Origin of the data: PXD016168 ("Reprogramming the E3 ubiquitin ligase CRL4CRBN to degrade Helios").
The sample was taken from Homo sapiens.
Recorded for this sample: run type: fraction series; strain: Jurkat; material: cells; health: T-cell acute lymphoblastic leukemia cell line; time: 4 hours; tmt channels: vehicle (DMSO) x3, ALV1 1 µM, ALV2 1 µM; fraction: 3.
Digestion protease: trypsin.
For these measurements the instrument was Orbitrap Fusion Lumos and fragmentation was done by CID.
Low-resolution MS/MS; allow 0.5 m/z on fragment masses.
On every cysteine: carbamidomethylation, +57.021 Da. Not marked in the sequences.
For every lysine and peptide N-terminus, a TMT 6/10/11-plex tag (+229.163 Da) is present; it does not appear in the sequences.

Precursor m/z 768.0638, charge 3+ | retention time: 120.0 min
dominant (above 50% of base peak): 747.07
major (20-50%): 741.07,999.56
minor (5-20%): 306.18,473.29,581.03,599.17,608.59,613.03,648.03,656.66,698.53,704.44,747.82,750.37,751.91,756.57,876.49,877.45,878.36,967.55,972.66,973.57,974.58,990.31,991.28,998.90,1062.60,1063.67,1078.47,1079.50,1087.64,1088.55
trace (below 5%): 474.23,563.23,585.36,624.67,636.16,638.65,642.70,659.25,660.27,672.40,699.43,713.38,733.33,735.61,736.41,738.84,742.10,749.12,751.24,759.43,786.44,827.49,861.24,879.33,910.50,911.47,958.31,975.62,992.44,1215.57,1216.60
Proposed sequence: EILLEM(ox)IHSIQNSQDMR
Confidence: 0.99
Other contenders: nothing close
Chemical formula: C94[13C]4H165N26[15N]O32S2; Mass error: +1.6 ppm; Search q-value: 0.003; Species: Homo sapiens; Order taken from the database: M6-I7, N12-S13, Q14-D15, M16-R17
Identified fragments: y2+ (306.18) | y6+ (750.37) | y7+ (878.36) | y9+ (1078.47) | y10+ (1215.57) | y16++ (972.66) | b3+ (585.36) | b4+ (698.53) | b5+ (827.49) | b7+ (1087.64) | b8++ (613.03) | b9++ (656.66) | b13++ (877.45) | y6-NH3+ (733.33) | y6+ isotope (751.24) | y7+ isotope (879.33) | b7+ isotope (1088.55)